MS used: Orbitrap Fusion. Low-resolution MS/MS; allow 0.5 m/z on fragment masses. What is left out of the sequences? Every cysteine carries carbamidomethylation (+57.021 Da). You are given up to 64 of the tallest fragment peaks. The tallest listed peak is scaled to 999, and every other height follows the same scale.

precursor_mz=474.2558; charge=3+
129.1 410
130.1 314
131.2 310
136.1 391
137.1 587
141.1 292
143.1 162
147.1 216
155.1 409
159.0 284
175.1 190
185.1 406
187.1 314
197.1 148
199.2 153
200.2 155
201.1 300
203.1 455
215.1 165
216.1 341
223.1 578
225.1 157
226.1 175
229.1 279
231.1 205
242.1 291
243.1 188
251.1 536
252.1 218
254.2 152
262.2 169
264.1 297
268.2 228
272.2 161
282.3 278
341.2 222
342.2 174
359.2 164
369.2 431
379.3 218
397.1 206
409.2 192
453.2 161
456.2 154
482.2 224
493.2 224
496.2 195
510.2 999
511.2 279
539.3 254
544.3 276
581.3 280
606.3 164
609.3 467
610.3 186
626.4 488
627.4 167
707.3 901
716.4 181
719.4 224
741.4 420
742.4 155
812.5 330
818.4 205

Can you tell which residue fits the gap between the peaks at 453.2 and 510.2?
It works out to 57.0, which fits glycine (G) (residue mass 57.0).

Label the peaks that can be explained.
mz,ion
155.1,y1+ +K[Label:13C(6)15N(2)]
268.2,y2+ +L
369.2,y3+ +T
185.1,y3++
539.3,y5+ +GL
626.4,y6+ +S
741.4,y7+ +D
812.5,y8+ +A
456.2,y9++ +V
251.1,b2+ +HI
453.2,b4+ +SD
510.2,b5+ +G
609.3,b6+ +V
137.1,y1-H2O+
223.1,a2+
581.3,a6+
482.2,y4+ or a5+
511.2,b5+ iso1
610.3,b6+ iso1
627.4,y6+ iso1
742.4,y7+ iso1

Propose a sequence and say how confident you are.
* HISDGVADSGLTLK[Label:13C(6)15N(2)], very high

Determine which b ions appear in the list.
b2, b4, b5 and b6.

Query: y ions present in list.
y1, y2, y3, y5, y6, y7, y8 and y9.

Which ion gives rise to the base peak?
The signal at m/z 510.2 corresponds to b5+, namely the first 5 residues (HISDG), charge 1+.

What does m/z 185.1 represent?
mz=185.1; ion=y3++; description=the last 3 residues (TLK), charge 2+